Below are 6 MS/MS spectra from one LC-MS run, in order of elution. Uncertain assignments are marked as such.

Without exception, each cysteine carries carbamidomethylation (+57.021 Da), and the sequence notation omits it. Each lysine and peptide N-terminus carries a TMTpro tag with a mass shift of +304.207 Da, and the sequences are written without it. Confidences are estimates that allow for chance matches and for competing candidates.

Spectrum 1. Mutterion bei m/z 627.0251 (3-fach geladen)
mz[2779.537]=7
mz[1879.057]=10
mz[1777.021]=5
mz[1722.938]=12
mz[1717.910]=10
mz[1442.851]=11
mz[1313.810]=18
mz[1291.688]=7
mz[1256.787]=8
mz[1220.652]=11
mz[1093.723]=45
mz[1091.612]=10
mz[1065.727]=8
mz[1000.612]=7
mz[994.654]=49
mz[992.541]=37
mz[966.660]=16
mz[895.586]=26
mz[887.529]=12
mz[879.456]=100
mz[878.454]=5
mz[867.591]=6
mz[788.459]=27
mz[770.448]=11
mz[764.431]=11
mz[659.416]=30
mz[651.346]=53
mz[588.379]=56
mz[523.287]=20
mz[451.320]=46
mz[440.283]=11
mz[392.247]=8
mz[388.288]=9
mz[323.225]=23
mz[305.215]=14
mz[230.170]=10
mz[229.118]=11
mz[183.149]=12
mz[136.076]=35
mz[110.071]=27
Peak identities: b5 (879.456), y2 (588.379), b3 (651.346), y1 (451.320), b6 (992.541), y3 (659.416), immonium H (110.071), y4 (788.459), b2 (523.287), whole tag (305.215), y5 (887.529), b8 (1220.652), b4 (764.431), internal ID (229.118), y4-H2O (770.448), prec (1879.057), b7 (1091.612), b1 (392.247), y6 (1000.612), b9 (1291.688)
Assignment: SMQIDLVEAHK
Match confidence: confident, 99%

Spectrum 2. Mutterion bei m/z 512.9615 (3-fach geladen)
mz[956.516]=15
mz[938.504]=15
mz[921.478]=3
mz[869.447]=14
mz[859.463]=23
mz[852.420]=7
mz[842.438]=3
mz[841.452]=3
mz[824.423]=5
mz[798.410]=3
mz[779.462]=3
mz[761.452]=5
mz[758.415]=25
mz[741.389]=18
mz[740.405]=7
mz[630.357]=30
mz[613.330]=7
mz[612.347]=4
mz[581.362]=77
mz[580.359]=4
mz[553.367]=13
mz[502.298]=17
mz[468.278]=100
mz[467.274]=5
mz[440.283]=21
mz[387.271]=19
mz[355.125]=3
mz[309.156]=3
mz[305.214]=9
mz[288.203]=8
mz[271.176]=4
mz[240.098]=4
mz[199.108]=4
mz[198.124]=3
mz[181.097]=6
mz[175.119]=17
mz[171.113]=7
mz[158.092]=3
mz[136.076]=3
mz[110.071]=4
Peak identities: b1 (468.278), b2 (581.362), y5 (630.357), y6 (758.415), y7 (859.463), a1 (440.283), y3 (387.271), y6-NH3 (741.389), y1 (175.119), y4 (502.298), y8-H2O (938.504), y8 (956.516), a2 (553.367), whole tag (305.214), y2 (288.203), y6-H2O (740.405), internal PT-CO (171.113), y5-NH3 (613.330), internal PT-H2O (181.097), b4-H2O (761.452), y2-NH3 (271.176), y5-H2O (612.347), internal PT (199.108), b4 (779.462), y7-H2O (841.452), immonium Y (136.076), y1-NH3 (158.092), y7-NH3 (842.438)
Assignment: YIPTQQDVLR
Match confidence: leaning, 65%
Not ruled out: YLPTQQDVLR - doubtful, 35%

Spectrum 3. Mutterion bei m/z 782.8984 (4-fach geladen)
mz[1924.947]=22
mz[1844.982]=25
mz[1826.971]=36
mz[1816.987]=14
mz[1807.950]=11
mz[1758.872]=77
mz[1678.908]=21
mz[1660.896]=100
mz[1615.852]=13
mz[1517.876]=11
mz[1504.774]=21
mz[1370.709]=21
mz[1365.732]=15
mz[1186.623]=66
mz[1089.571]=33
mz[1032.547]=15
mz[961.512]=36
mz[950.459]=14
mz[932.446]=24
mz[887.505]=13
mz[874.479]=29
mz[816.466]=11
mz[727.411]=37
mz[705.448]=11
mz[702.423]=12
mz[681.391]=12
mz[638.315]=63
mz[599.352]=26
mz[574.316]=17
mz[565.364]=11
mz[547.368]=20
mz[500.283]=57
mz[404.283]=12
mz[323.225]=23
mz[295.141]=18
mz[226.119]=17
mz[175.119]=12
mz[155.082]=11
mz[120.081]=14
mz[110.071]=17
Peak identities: b3 (638.315), y16^2 (1089.571), b6-H2O (932.446), y12^3 (574.316), immonium H (110.071), y9 (1365.732), b6 (950.459), immonium F (120.081), y5 (887.505), y3 (702.423), y13 (1807.950), y4 (816.466), y2 (565.364)
Assignment: M[+15.9949]ADPQSIQESQNLSMFLANHNK at M+1
Match confidence: leaning, 75%
Not ruled out: M[+15.9949]ADPQSIQESQN[+0.9840]LSMFLANHNK - doubtful, 5%; M[+15.9949]ADPQSIQ[+0.9840]ESQNLSMFLANHNK - doubtful, 5%

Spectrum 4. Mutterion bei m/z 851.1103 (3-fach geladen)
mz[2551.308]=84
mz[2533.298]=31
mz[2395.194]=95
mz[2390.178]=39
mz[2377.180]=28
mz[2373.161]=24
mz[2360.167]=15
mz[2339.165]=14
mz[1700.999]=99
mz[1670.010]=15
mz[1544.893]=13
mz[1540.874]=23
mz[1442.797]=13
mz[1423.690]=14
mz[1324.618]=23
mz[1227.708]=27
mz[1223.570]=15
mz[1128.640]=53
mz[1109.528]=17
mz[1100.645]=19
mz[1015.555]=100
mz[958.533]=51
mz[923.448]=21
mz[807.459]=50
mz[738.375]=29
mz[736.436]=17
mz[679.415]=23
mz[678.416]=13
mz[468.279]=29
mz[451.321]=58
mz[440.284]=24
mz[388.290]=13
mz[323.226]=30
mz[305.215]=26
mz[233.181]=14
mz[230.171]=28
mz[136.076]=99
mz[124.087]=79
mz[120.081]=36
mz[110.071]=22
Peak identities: immonium Y (136.076), prec (2551.308), y1 (451.321), b4 (807.459), b1 (468.279), b8 (1227.708), whole tag (305.215), a1 (440.284), y8 (1324.618), immonium H (110.071), y5 (923.448), y6 (1109.528), y7 (1223.570), b10 (1442.797), b3 (678.416)
Assignment: YPIEHGIITNWDDME[-18.0106]K
Match confidence: doubtful, 30%
Not ruled out: YPIEHGIITNWDD[-18.0106]MEK - doubtful, 25%; YPIEHGIITNWD[-18.0106]DMEK - doubtful, 25%

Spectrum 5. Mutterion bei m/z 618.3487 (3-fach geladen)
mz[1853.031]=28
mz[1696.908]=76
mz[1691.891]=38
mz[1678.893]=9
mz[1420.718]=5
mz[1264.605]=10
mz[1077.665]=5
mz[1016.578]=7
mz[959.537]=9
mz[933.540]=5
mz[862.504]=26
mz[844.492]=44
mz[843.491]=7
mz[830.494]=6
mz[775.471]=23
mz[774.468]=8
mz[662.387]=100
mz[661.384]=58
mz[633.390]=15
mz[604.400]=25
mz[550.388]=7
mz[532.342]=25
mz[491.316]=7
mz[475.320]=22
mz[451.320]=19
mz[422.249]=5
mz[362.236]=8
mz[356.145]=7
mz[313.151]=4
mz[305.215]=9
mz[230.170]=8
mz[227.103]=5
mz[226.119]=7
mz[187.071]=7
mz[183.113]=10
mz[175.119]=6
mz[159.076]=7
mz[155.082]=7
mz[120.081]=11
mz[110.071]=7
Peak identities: b4 (661.384), prec (1853.031), b3 (532.342), b2 (475.320), y1 (451.320), a4 (633.390), immonium F (120.081), whole tag (305.215), b5 (774.468), b1 (362.236), b6-H2O (843.491)
Assignment: GLGEISAATEFK plus a sodium ion in place of a proton (+21.982 Da), site not determined
Match confidence: fairly confident, 90%

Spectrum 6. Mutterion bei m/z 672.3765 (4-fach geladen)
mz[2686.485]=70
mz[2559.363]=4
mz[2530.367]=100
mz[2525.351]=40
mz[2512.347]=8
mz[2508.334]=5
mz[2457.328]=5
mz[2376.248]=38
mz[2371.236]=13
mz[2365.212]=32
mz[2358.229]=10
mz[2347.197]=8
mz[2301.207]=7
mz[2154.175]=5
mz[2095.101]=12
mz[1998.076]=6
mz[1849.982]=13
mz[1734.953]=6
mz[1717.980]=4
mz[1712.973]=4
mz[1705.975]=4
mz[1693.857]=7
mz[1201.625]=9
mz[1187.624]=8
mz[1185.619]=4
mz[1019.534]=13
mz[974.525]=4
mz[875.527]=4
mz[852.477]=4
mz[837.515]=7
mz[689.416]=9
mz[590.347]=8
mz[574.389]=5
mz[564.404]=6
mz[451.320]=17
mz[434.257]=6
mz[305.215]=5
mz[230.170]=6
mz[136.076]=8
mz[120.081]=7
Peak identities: prec (2686.485), y1 (451.320), b11 (1849.982), b4 (689.416), immonium Y (136.076), b3 (590.347), y4 (837.515), b1 (434.257), y2 (564.404), y11 (1998.076), b10 (1734.953), whole tag (305.215), y13 (2154.175), b5 (852.477), y9 (1705.975)
Assignment: EVGVYEALKDDSWLK, carrying a sodium ion in place of a proton (+21.982 Da) at an undetermined site
Match confidence: fairly confident, 90%

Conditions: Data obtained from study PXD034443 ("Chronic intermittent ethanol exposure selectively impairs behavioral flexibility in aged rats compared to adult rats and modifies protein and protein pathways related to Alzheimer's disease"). Source organism: Rattus norvegicus. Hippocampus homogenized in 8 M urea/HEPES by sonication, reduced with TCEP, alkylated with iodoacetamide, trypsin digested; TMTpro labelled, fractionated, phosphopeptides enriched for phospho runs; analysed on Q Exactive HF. Experimental condition: material: hippocampus; time: young adult (8 weeks old at start); tmt mix: ethanol gavage and water gavage rats; fraction: 3. The digesting enzyme was trypsin. Source instrument: Q Exactive HF.